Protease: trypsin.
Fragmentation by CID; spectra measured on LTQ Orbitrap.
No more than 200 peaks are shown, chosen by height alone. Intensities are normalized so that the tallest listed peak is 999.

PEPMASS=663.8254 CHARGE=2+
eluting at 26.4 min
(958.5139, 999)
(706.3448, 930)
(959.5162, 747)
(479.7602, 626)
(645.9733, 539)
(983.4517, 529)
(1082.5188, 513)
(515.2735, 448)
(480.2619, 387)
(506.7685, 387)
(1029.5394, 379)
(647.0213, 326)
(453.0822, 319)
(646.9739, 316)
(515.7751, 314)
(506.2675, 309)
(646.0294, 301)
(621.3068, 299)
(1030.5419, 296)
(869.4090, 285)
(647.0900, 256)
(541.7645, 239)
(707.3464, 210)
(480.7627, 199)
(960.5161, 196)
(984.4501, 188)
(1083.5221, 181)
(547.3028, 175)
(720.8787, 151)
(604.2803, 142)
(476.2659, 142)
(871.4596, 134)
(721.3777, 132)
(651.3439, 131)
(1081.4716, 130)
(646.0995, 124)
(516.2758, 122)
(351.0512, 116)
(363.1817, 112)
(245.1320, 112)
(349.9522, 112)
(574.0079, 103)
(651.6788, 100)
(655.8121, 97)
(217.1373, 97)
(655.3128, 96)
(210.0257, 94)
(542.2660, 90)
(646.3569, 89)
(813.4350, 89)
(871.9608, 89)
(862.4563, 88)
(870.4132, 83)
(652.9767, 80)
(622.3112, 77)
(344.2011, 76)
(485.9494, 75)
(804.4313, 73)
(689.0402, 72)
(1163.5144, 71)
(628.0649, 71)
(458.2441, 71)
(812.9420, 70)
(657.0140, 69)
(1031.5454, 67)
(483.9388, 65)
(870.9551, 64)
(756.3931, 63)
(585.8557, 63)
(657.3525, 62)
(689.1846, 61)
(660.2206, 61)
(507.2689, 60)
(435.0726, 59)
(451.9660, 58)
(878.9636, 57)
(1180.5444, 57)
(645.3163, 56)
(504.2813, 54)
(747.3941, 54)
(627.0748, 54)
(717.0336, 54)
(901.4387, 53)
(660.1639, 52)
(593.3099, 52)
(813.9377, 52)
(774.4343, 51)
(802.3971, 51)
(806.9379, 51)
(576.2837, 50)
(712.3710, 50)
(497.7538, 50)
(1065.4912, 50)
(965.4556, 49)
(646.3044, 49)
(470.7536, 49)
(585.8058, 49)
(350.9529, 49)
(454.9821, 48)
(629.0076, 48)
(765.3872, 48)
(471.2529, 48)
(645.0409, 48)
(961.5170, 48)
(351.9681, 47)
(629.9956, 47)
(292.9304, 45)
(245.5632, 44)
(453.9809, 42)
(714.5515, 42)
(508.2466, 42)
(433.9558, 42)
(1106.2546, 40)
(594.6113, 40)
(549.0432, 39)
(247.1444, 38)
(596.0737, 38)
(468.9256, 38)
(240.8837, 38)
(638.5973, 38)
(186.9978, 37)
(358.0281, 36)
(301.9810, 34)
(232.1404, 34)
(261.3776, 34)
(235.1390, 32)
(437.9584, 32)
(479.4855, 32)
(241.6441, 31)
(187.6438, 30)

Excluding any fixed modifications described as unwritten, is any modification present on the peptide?
Yes. Present: oxidation on M8.

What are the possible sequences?
MIVNYPTM[Oxidation]DVK
Estimated confidence: confident, 99%
Runners-up: none

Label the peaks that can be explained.
217.1373,a2
245.1320,b2
344.2011,b3
458.2441,b4
508.2466,y4
541.7645,y9²⁺
542.2660,y9²⁺ 13C
593.3099,a5
604.2803,b5-NH3
621.3068,b5
622.3112,b5 13C
655.3128,precursor-NH3²⁺
655.8121,precursor-NH3²⁺ 13C
706.3448,y6
707.3464,y6 13C
869.4090,y7
870.4132,y7 13C
983.4517,y8
984.4501,y8 13C
1065.4912,y9-NH3
1081.4716,b9
1082.5188,y9
1083.5221,y9 13C
1163.5144,b10-NH3
1180.5444,b10

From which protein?
Putative long chain fatty acid-CoA ligase VraA (acsA, A0A8G2HXY4), residues 363 to 373; number of other genes with the same peptide: 4.

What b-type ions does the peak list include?
b2, b3, b4, b5, b9 and b10.

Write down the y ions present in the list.
y4, y6, y7, y8 and y9.

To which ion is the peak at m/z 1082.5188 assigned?
The peak at m/z 1082.5188 comes from y9, that is, the last 9 residues (VNYPTMDVK), charge 1+.